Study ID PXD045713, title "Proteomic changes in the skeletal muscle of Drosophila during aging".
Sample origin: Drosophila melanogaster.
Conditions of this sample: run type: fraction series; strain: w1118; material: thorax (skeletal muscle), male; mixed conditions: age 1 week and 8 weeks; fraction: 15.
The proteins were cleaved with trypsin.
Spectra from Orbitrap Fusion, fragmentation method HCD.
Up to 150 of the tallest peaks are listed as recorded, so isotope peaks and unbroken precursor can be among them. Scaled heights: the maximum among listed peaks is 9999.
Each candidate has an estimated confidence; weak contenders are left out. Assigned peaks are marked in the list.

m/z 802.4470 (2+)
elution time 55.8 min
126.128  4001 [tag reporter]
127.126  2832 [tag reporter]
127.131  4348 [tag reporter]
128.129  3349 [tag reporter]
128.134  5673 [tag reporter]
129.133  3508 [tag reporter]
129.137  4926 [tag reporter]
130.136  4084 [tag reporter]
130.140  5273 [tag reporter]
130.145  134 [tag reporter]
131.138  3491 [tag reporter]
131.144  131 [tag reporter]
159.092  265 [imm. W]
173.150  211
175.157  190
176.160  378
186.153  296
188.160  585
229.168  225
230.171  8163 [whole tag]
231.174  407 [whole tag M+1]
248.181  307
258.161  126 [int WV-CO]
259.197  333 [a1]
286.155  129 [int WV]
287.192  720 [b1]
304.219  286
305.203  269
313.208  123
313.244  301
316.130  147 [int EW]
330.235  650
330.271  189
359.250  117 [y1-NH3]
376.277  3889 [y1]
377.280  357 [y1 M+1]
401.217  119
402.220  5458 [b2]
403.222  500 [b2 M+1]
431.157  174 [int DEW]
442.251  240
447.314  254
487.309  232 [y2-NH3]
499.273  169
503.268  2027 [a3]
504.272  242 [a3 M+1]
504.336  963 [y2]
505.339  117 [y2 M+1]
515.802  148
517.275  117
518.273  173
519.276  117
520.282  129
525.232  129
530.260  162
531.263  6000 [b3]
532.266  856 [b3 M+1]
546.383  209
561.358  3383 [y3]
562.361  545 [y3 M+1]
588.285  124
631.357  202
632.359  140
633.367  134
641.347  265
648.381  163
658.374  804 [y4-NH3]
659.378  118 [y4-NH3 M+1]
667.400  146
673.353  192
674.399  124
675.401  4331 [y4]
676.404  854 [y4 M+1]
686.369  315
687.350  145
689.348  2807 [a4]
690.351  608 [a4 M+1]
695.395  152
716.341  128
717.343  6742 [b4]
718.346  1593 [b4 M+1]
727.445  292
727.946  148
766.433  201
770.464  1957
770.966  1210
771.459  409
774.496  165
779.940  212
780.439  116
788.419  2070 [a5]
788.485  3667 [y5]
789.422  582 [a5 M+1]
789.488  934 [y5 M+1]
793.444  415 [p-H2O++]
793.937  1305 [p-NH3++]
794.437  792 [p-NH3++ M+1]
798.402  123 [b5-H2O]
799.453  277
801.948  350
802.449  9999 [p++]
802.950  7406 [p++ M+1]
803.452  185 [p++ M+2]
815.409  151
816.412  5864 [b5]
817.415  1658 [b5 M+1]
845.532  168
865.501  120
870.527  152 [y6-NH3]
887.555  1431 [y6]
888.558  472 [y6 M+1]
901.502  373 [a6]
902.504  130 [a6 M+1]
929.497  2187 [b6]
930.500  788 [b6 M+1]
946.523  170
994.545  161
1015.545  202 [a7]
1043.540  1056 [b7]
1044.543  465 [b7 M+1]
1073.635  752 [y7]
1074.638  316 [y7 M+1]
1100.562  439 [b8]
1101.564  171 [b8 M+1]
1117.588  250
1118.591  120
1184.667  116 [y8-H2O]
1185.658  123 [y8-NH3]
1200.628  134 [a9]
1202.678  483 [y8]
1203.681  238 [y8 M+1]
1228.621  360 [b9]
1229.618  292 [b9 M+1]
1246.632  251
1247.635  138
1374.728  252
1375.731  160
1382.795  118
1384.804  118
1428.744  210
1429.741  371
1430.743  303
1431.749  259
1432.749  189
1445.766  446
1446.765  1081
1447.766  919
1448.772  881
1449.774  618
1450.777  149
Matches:
  (tmt)-GDEWVINGQK(tmt) (confidence 99%)
PTMs: a TMT 6/10/11-plex tag on the N-terminus and a TMT 6/10/11-plex tag on K10
Chemical formula: C66[13C]8H116N16[15N]2O21
Mass error: +1.4 ppm
Share of listed intensity explained: 87%
Bonds covered: 9 of 9
Source protein: Medium-chain specific acyl-CoA dehydrogenase, mitochondrial (Mcad, Q9VSA3)
Residues: 176-185
Species: Drosophila melanogaster
Precursor neutral mass: 1602.879 Da
Order not fixed by the main ion series: none